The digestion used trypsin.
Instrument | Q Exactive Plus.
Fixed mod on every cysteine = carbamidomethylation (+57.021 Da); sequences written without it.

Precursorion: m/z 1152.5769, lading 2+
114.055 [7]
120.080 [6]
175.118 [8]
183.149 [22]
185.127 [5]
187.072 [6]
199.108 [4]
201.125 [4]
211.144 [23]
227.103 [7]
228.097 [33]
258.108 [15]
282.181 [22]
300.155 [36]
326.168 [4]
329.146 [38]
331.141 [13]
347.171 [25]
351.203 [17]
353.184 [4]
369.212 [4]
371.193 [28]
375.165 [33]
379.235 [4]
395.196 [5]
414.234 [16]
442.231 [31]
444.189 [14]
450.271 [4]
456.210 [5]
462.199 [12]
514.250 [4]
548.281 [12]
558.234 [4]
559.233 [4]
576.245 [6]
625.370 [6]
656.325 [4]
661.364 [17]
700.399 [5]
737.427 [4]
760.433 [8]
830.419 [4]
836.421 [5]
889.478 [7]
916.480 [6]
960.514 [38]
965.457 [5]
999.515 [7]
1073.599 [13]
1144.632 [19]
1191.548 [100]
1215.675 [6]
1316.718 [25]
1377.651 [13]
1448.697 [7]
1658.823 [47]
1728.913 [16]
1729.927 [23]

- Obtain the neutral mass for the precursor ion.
  Computed: 2303.139 Da. Method: (m/z − 1.00728) × 2.

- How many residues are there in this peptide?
  22 residues long.

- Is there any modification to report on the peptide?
  Reportable modification: yes; acetylation on the N-terminus.

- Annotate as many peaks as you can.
  175.118 -> y1, 548.281 -> y5, 661.364 -> y6, 760.433 -> y7, 889.478 -> y8, 960.514 -> y9, 1073.599 -> y10, 1144.632 -> y11, 1215.675 -> y12, 1316.718 -> y13, 1728.913 -> y17, 114.055 -> b1, 228.097 -> b2, 375.165 -> b3, 462.199 -> b4, 576.245 -> b5, 444.189 -> b4-18, 558.234 -> b5-18, 347.171 -> a3, 300.155 -> internal-AEV, 414.234 -> internal-VLNS, 514.250 -> internal-PESVT, 120.080 -> imm F, 1729.927 -> y17 M+1

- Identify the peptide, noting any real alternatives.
  [Acetyl]-ANFSNPESVTAAIAEVLNSTAR (confidence 99%)

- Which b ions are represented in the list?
  b1, b2, b3, b4 and b5.